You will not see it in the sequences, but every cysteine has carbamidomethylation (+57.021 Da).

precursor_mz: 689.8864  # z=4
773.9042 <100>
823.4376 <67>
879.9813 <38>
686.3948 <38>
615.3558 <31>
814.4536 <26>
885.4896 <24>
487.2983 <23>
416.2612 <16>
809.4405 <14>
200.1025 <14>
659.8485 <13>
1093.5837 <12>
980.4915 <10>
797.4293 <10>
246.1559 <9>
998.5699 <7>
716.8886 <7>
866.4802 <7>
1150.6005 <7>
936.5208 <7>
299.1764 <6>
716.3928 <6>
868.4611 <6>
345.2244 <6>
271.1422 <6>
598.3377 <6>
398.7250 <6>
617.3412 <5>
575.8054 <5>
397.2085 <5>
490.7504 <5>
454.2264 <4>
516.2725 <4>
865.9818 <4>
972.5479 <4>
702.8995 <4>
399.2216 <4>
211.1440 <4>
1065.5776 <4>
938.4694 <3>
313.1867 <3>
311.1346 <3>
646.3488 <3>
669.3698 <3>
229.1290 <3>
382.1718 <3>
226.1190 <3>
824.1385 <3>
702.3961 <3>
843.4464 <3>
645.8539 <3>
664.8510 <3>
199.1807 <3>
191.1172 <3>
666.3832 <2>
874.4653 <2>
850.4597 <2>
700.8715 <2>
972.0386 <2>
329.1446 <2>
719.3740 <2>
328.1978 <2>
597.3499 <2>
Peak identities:
191.1172 a2+
200.1025 internal-AQ
226.1190 internal-GPA
229.1290 y2-NH3+
246.1559 y2+
271.1422 internal-AQA
313.1867 internal-LAQ
328.1978 y3-NH3+
345.2244 y3+
397.2085 internal-PALD
399.2216 internal-ALDV
416.2612 y4+
487.2983 y5+
490.7504 b8++
516.2725 b14+++
575.8054 b10++
597.3499 y12-NH3++
615.3558 y6+
617.3412 b5+
659.8485 b12++
669.3698 y7-NH3+
686.3948 y7+
716.3928 b13++
716.8886 b13++ iso1
773.9042 b14++
797.4293 y8-NH3+
814.4536 y8+
823.4376 b15++
868.4611 y9-NH3+
879.9813 b16++
885.4896 y9+
936.5208 b17++
972.0386 b18++
972.5479 b18++ iso1
980.4915 b8+
998.5699 y10+
1065.5776 a9+
1093.5837 b9+
1150.6005 b10+
Call: FAEIRPEHIGPALDVLLAQAQAAVAR [0.99]
Modifications: none | Precursor error: +1.1 ppm | Explained intensity: 85% | Backbone bonds with an ion: 17 of 25 | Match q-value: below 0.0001 | Observed mass: 2755.516 Da | Order taken from the database: F1-R5, P6-H8, P11-A12, A25-R26

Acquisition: The sample was sourced from Cupriavidus metallidurans CH34. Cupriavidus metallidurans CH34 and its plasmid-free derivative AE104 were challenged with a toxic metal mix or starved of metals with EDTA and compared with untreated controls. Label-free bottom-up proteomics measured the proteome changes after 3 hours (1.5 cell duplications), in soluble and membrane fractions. Conditions of this sample: medium: Tris-buffered mineral salt medium with sodium gluconate. Proteolytic enzyme: trypsin. How were the spectra acquired? On Orbitrap Exploris 480, using HCD.